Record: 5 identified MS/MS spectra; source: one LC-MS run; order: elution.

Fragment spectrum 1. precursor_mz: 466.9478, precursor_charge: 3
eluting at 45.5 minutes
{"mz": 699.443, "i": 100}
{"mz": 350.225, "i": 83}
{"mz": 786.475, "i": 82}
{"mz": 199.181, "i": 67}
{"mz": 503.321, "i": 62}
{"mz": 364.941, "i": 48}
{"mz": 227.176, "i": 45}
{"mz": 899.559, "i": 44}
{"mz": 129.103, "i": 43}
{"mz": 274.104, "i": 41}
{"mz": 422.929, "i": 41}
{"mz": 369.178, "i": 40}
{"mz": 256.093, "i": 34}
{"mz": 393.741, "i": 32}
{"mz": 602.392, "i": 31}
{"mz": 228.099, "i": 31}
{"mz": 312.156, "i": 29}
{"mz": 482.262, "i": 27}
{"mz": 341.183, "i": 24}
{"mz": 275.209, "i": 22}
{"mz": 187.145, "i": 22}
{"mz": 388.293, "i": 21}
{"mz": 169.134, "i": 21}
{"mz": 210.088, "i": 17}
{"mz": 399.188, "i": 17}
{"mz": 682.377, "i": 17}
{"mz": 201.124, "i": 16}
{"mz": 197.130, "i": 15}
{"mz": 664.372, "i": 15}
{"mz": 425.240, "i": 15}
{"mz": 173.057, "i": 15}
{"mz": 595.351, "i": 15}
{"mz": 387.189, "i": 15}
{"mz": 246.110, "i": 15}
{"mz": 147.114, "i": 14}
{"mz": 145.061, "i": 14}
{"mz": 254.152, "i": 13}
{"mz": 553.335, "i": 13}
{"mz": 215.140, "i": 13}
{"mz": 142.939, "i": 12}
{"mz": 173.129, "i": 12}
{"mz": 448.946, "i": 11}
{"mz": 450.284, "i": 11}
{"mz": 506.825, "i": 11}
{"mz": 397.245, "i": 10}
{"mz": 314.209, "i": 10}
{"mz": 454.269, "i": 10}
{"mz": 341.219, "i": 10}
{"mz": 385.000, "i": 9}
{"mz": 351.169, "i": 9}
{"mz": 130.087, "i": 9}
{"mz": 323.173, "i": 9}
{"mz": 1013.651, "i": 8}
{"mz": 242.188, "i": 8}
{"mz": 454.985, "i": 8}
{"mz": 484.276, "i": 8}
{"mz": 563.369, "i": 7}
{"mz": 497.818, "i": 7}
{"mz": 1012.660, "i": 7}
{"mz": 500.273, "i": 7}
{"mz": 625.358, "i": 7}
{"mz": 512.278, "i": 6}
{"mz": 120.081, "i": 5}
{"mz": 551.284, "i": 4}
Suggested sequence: N(deam)GTLILSPVDIKK (confident)
Formula: C63H111N15O20
Error: +6.1 ppm
Backbone bonds with an ion: 11 of 12
Protein's organism: Homo sapiens
Observed mass: 1397.822 Da
Explained peaks:
y6: 699.44
y6 2+: 350.23
y7: 786.48
int(LI-CO): 199.18
y4: 503.32
int(LI): 227.18
y8: 899.56
y1-H2O: 129.10
b3: 274.10
b4-H2O: 369.18
b3-H2O: 256.09
y7 2+: 393.74
y5: 602.39
int(PVD): 312.16
b5-H2O: 482.26
y2: 275.21
int(TL-CO): 187.15
y3: 388.29
int(PV-CO): 169.13
int(SPVD): 399.19
b7-H2O: 682.38
int(LS): 201.12
int(PV): 197.13
int(PVDI): 425.24
b2: 173.06
b6-H2O: 595.35
b4: 387.19
a3: 246.11
y1: 147.11
a2: 145.06
int(PVDIK): 553.34
int(TL): 215.14
int(LS-CO): 173.13
y8 2+: 450.28
y9 2+: 506.83
int(LSPV): 397.25
int(ILS): 314.21
y6-H2O 2+: 341.22
y1-NH3: 130.09
int(IK): 242.19
y10 2+: 563.37
y9-H2O 2+: 497.82
b5: 500.27

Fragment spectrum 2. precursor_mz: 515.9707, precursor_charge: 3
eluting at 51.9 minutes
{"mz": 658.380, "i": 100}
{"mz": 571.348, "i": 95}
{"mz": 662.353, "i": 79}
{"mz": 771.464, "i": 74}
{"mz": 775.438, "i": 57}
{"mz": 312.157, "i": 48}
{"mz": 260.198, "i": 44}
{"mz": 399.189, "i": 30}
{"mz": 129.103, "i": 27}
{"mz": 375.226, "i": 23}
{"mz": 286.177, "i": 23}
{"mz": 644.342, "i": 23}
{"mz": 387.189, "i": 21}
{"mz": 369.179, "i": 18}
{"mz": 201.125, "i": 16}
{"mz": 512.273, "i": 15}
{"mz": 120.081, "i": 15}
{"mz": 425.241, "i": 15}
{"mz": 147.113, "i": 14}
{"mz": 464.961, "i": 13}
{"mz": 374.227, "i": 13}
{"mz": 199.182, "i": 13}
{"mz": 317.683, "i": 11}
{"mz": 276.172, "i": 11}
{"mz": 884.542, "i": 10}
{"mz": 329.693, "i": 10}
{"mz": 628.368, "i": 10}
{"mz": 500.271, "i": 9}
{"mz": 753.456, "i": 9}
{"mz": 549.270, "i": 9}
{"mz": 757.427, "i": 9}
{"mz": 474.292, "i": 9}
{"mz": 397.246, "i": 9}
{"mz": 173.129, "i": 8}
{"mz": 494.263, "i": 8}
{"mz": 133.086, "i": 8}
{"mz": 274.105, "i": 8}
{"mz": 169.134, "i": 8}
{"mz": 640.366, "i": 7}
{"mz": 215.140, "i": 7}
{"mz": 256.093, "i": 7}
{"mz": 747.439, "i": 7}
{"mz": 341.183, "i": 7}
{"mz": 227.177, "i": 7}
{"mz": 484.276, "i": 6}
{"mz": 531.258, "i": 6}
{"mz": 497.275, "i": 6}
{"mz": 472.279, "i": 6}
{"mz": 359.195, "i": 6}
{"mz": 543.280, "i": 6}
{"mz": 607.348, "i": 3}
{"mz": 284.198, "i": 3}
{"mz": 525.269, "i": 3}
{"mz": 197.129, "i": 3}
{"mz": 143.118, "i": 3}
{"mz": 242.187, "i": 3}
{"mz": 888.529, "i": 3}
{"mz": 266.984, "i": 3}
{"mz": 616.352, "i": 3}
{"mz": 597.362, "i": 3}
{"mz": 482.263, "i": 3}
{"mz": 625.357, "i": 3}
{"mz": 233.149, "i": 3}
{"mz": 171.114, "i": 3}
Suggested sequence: FKN(deam)GTLILSPVDIK (confident)
Formula: C72H120N16O21
Error: +5.7 ppm
Backbone bonds with an ion: 10 of 13
Protein's organism: Homo sapiens
Observed mass: 1544.890 Da
Explained peaks:
y6: 658.38
y5: 571.35
b6: 662.35
y7: 771.46
b7: 775.44
int(PVD): 312.16
y2: 260.20
int(SPVD): 399.19
y1-H2O: 129.10
y3: 375.23
y5 2+: 286.18
b6-H2O: 644.34
int(N(deam)GTL): 387.19
int(LS): 201.13
F immonium: 120.08
int(PVDI): 425.24
y1: 147.11
int(LI-CO): 199.18
b2: 276.17
y8: 884.54
y6 2+: 329.69
y7-H2O: 753.46
b5: 549.27
b7-H2O: 757.43
y4: 474.29
int(LSPV): 397.25
int(LS-CO): 173.13
int(N(deam)GT): 274.11
int(PV-CO): 169.13
y6-H2O: 640.37
int(TL): 215.14
int(N(deam)GT-H2O): 256.09
a7: 747.44
int(LI): 227.18
b5-H2O: 531.26
int(PV): 197.13
y2-H2O: 242.19
b8: 888.53

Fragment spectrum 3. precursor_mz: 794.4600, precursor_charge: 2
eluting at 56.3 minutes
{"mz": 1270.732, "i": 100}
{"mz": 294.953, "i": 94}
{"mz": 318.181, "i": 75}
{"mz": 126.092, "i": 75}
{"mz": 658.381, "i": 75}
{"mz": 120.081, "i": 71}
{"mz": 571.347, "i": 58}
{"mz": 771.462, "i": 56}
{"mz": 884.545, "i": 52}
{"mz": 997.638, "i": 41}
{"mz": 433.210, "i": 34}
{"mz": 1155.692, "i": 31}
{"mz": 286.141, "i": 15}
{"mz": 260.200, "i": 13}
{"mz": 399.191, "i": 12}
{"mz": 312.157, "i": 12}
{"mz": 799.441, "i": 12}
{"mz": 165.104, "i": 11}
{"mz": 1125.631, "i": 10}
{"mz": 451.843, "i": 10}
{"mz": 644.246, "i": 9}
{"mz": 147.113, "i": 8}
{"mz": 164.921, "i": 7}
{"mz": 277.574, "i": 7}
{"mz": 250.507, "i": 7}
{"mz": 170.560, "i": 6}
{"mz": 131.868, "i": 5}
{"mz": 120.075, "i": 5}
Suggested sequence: (carb)-FKNGTLILSPVDIK (confident)
Formula: C73H122N18O21
Error: +1.4 ppm
Backbone bonds with an ion: 8 of 13
Protein's organism: Homo sapiens
Observed mass: 1586.905 Da
Explained peaks:
y6: 658.38
F immonium: 120.08
y5: 571.35
y7: 771.46
y8: 884.55
y9: 997.64
y11: 1155.69
y2: 260.20
int(SPVD): 399.19
int(PVD): 312.16
b7-H2O: 799.44
y1: 147.11

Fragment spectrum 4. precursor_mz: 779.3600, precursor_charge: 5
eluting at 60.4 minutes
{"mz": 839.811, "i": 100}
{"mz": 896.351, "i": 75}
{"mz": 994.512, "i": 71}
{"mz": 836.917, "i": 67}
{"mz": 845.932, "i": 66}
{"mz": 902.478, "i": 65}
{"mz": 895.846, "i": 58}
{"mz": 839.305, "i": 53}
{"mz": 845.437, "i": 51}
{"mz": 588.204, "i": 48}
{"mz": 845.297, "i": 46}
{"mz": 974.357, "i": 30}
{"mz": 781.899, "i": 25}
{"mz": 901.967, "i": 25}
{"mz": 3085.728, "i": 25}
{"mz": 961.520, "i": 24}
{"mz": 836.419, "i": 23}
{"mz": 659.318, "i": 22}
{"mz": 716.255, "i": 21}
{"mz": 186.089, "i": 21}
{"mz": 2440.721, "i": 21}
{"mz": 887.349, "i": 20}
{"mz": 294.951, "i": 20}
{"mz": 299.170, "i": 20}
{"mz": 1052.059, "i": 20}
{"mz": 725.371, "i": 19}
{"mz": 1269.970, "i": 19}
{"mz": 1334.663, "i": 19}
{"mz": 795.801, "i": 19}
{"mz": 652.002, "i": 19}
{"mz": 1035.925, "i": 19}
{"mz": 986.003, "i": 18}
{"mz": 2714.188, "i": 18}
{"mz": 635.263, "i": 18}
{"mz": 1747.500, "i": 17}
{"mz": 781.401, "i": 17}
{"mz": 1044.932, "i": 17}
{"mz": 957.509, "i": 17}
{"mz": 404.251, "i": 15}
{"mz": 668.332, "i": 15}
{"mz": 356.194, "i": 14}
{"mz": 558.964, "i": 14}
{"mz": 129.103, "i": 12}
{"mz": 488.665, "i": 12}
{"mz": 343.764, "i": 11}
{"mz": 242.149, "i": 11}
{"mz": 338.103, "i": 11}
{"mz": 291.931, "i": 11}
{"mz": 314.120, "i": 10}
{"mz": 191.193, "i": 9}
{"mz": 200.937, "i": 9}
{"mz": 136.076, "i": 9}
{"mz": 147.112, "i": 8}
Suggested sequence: MVDEDQEEEEDKDSILGQIQNLQNMDLDTIKEK (probable)
Formula: C160H262N42O66S2
Error: -6.2 ppm
Backbone bonds with an ion: 8 of 32
Protein's organism: Homo sapiens
Observed mass: 3891.764 Da
Explained peaks:
y17 2+: 994.51
y14-NH3 2+: 836.92
y14 2+ isotope: 845.93
y14 2+: 845.44
y13 2+ isotope: 781.90
y15 2+: 901.97
y8: 961.52
y14-H2O 2+: 836.42
y11-NH3 2+: 659.32
int(LGQ): 299.17
y11: 1334.66
y17-NH3 2+: 986.00
y13 2+: 781.40
y3: 404.25
int(IQN): 356.19
y1-H2O: 129.10
y1: 147.11

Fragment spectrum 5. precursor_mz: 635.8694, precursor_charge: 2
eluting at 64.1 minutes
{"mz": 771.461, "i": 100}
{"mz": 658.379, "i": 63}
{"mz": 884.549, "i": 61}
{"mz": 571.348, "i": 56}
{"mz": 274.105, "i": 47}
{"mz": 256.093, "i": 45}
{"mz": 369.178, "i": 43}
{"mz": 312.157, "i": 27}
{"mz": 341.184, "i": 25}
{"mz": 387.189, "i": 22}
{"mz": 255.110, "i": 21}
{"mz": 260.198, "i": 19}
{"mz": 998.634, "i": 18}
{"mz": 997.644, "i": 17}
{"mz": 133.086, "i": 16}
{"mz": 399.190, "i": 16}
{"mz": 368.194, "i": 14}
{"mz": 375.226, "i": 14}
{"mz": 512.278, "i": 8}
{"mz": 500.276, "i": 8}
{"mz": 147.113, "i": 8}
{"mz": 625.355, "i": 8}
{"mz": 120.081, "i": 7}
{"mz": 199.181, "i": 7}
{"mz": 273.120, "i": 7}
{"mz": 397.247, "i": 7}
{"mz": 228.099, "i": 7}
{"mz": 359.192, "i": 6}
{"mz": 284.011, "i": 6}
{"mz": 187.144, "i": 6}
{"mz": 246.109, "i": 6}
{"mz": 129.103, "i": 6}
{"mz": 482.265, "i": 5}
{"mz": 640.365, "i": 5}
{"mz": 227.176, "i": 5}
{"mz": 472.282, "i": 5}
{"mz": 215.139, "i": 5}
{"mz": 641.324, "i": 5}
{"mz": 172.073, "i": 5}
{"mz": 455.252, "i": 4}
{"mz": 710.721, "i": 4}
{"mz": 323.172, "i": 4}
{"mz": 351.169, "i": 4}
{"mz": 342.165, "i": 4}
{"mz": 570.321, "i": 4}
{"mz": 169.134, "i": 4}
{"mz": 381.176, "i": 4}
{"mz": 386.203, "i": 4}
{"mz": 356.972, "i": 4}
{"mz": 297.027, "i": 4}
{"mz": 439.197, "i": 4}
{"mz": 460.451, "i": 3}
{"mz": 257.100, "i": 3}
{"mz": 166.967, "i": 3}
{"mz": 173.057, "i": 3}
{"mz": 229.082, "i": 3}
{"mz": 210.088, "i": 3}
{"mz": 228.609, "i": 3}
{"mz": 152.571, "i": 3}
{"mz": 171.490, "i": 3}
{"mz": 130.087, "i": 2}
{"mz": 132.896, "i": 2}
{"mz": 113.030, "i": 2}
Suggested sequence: N(deam)GTLILSPVDIK (confident)
Formula: C57H99N13O19
Error: +4.9 ppm
Backbone bonds with an ion: 9 of 11
Protein's organism: Homo sapiens
Observed mass: 1269.724 Da
Explained peaks:
y7: 771.46
y6: 658.38
y8: 884.55
y5: 571.35
b3: 274.11
b3-H2O: 256.09
b4-H2O: 369.18
int(PVD): 312.16
b4: 387.19
y2: 260.20
y9: 997.64
int(SPVD): 399.19
y3: 375.23
b5: 500.28
y1: 147.11
int(LI-CO): 199.18
int(LSPV): 397.25
a4: 359.19
int(TL-CO): 187.14
a3: 246.11
y1-H2O: 129.10
b5-H2O: 482.27
y6-H2O: 640.37
int(LI): 227.18
a5: 472.28
int(TL): 215.14
b2: 173.06
y1-NH3: 130.09

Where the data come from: The material is from Homo sapiens. Proteins were cut into peptides with trypsin. Ions fragmented via HCD.